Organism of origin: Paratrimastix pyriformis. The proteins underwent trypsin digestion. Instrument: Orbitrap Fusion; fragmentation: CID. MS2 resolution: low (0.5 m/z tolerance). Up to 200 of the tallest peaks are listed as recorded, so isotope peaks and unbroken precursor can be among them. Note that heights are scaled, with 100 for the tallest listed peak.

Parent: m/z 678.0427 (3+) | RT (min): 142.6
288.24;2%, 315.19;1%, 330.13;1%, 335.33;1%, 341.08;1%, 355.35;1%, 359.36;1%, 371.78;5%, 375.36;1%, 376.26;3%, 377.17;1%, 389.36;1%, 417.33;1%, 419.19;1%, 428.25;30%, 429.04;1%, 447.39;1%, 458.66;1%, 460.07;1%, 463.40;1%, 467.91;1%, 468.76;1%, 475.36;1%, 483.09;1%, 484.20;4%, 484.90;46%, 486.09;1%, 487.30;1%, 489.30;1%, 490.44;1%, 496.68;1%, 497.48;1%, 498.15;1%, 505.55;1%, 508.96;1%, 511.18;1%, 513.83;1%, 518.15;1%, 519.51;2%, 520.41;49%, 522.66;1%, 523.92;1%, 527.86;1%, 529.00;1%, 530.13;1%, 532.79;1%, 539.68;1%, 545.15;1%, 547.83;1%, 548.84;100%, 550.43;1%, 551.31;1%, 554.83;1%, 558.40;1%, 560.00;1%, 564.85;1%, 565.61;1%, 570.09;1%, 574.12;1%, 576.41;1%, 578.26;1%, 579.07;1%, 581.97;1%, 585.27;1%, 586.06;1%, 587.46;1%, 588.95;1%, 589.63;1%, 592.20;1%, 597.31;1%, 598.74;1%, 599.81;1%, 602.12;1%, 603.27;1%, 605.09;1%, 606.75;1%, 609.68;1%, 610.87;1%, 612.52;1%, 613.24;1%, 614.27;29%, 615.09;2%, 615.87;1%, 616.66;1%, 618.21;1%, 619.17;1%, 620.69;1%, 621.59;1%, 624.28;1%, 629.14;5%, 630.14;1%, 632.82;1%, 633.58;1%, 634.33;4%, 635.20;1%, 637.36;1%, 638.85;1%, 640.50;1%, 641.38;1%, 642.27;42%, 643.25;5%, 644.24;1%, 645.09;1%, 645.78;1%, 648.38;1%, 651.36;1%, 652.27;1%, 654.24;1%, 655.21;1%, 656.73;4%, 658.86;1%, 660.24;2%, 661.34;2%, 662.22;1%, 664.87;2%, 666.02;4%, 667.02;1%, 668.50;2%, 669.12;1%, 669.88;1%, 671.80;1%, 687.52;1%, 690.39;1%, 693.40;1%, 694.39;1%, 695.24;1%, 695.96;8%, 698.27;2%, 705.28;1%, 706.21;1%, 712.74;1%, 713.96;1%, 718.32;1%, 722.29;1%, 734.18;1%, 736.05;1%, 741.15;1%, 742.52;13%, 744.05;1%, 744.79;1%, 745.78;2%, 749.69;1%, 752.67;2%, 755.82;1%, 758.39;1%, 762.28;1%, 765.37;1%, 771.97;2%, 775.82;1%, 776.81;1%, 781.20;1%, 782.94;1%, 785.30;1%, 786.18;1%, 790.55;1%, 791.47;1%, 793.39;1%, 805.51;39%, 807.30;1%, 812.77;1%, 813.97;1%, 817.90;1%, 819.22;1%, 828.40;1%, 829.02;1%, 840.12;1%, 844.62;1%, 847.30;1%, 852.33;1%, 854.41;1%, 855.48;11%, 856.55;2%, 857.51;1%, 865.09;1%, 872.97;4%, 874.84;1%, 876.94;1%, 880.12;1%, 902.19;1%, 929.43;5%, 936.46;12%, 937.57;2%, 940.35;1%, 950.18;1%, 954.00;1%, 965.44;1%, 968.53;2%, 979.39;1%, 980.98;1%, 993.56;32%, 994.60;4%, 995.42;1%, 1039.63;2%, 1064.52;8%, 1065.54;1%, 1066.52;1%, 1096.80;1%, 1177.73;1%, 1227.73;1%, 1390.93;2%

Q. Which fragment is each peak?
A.
642.27 → y5
805.51 → y6 +Y
936.46 → y7 +M
993.56 → y8 +G
1064.52 → y9 +A
629.14 → b5
742.52 → b6 +L
371.78 → b6++
855.48 → b7 +L
428.25 → b7++
484.90 → b8++ +L
520.41 → b9++ +A
548.84 → b10++ +G
614.27 → b11++ +M
1390.93 → b12 +Y
695.96 → b12++
872.97 → b15++ +PQE
929.43 → b16++ +I
630.14 → b5 isotope
643.25 → y5 isotope
856.55 → b7 isotope
937.57 → y7 isotope
994.60 → y8 isotope
1065.54 → y9 isotope

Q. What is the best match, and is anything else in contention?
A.
#1 [TMT6plex]-GAEAALLLAGMYPQEIR, 0.99

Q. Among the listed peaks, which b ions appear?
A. b5, b6, b7, b8, b9, b10, b11, b12, b15 and b16.